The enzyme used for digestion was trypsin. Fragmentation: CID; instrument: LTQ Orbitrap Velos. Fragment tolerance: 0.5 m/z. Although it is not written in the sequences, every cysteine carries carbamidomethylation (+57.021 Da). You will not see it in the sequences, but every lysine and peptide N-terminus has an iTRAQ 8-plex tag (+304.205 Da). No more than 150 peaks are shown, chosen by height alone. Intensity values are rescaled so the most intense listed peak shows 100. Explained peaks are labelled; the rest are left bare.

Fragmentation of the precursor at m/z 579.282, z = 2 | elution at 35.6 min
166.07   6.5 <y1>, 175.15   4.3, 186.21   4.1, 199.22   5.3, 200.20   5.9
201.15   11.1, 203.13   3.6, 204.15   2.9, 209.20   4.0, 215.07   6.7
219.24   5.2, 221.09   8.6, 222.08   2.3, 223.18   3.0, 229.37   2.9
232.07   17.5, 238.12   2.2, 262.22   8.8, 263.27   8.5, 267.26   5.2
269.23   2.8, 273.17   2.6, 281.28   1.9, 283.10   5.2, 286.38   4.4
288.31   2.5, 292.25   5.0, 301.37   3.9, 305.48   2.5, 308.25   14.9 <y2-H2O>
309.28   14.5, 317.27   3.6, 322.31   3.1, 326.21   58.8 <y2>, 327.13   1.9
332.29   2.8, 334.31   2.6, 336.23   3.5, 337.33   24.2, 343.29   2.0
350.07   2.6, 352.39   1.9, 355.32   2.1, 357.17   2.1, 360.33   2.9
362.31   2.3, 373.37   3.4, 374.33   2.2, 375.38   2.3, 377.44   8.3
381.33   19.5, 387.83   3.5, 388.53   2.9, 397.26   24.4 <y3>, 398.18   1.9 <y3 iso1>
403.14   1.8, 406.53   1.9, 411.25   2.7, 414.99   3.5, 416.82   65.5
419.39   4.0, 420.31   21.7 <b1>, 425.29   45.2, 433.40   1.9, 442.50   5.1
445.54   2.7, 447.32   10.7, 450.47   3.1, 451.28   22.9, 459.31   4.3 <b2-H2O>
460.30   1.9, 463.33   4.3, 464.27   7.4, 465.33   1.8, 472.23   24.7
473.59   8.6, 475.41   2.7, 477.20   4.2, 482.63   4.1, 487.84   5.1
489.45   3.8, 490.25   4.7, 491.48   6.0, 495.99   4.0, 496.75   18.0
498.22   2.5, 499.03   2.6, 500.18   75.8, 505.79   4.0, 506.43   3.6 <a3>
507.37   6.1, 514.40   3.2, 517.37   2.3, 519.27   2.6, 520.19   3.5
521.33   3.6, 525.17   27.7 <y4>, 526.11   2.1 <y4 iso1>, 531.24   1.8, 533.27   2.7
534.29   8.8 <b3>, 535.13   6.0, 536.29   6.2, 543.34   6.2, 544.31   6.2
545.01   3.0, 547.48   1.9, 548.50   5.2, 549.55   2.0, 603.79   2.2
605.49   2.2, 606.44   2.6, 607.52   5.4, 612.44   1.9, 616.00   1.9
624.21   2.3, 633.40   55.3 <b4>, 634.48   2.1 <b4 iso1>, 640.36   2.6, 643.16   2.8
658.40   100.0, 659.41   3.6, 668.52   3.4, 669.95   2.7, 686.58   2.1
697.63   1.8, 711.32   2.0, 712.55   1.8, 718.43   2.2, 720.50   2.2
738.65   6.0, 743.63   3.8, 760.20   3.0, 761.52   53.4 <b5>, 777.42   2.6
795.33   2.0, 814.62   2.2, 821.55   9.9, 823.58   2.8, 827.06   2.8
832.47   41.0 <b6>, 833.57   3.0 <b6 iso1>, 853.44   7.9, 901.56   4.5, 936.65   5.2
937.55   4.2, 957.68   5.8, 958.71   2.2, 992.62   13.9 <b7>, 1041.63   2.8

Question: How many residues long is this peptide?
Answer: Number of residues: 8.

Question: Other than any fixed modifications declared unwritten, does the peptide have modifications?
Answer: Nope.

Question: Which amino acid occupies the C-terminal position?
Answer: Phenylalanine, i.e. F.

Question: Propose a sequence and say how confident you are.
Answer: DGGVQACF
Est. probability: 99%